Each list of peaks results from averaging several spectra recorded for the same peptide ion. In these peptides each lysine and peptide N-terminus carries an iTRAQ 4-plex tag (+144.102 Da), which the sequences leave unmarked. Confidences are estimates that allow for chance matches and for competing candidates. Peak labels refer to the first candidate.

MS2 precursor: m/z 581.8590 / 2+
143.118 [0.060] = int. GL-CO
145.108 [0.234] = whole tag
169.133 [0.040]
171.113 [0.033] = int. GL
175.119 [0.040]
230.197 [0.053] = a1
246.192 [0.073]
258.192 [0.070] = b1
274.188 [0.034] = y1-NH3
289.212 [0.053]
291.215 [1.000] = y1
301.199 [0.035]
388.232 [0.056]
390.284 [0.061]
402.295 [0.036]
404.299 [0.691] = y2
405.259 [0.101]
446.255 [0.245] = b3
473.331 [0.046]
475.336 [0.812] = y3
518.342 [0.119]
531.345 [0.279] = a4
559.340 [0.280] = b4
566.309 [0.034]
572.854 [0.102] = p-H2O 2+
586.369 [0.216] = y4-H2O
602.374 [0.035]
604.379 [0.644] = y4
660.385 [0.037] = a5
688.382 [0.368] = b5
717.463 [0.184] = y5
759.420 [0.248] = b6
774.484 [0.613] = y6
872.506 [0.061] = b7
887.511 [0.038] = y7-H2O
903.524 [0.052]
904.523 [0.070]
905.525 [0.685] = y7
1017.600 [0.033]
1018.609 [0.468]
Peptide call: LMGLEALK
Probability correct: 99%
Modified residues: only the fixed ones; Share of listed intensity explained: 84%; Bonds covered: 7 of 7; Order taken from the database: none

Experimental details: Organism: Plasmodium falciparum. Acquired with HCD fragmentation.